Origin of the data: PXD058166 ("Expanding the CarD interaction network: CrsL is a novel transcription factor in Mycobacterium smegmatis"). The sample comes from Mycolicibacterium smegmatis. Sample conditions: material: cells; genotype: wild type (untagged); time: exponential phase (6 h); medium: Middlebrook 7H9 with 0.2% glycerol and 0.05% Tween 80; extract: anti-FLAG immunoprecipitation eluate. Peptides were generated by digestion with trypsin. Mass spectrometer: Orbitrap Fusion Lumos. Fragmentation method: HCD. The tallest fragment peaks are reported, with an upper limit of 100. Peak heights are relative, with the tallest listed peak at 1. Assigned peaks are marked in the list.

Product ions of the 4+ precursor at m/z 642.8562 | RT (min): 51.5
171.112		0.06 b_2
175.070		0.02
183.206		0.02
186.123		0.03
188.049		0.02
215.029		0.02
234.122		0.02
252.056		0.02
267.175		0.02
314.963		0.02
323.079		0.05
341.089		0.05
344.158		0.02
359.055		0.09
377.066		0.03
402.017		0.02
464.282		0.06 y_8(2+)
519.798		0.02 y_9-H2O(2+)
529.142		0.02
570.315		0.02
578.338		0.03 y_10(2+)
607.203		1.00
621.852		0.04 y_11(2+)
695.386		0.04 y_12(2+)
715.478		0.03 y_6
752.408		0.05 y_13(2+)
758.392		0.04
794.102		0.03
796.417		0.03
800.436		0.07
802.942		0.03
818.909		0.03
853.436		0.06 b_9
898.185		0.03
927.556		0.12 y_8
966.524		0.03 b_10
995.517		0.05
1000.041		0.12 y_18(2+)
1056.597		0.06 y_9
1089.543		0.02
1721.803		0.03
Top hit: AVVDGKPADIVNFSVEPDVTRLVK (high, 90%)
Modified residues: none
Molecular formula: C115H190N30O36
Monoisotopic mass: 2567.3959 Da
Error: -0.1 ppm
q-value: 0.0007
Measured neutral mass: 2567.396 Da
Residues whose order the peaks leave open: A1-V2, V3-K6, P7-D9, P17-D18, V19-K24